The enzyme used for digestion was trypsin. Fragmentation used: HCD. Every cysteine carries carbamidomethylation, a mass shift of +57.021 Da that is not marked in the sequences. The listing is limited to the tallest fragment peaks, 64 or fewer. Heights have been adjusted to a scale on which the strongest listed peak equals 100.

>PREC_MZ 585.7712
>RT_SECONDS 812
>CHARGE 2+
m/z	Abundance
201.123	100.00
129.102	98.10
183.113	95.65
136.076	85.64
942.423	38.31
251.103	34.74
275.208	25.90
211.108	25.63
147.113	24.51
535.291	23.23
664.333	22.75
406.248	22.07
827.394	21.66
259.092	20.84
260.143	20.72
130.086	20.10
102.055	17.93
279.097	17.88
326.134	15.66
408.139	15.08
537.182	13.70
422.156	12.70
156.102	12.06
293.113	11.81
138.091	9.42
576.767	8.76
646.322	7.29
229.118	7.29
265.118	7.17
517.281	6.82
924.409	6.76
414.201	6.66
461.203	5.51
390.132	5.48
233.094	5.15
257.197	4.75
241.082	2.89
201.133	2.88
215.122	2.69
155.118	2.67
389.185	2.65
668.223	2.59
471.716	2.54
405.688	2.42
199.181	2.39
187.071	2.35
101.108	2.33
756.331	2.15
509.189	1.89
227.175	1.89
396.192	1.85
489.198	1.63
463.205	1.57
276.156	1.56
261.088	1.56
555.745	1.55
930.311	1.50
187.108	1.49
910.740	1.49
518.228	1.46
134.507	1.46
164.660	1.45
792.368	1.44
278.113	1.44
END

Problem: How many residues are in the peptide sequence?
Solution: Length: 9 residues.

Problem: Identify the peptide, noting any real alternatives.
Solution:
1) EVDYEEMKK (0.99)

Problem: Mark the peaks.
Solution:
147.113: y1 +K
275.208: y2 +K
406.248: y3 +M
535.291: y4 +E
664.333: y5 +E
827.394: y6 +Y
414.201: y6++
942.423: y7 +D
471.716: y7++
229.118: b2 +EV
129.102: y1-H2O
130.086: y1-NH3
257.197: y2-H2O
517.281: y4-H2O
646.322: y5-H2O
405.688: y6-NH3++
924.409: y7-H2O
463.205: y7-NH3++
211.108: b2-H2O
326.134: b3-H2O
489.198: b4-H2O
102.055: a1
201.123: a2
576.767: p-H2O++
233.094: int. EM-CO
241.082: int. EE-H2O
251.103: int. DY-CO
259.092: int. EE
260.143: int. MK
261.088: int. EM
265.118: int. YE-CO
279.097: int. DY
293.113: int. YE
389.185: int. EMK
390.132: int. EEM
408.139: int. DYE
422.156: int. YEE
518.228: int. EEMK
537.182: int. DYEE
101.108: immonium K
136.076: immonium Y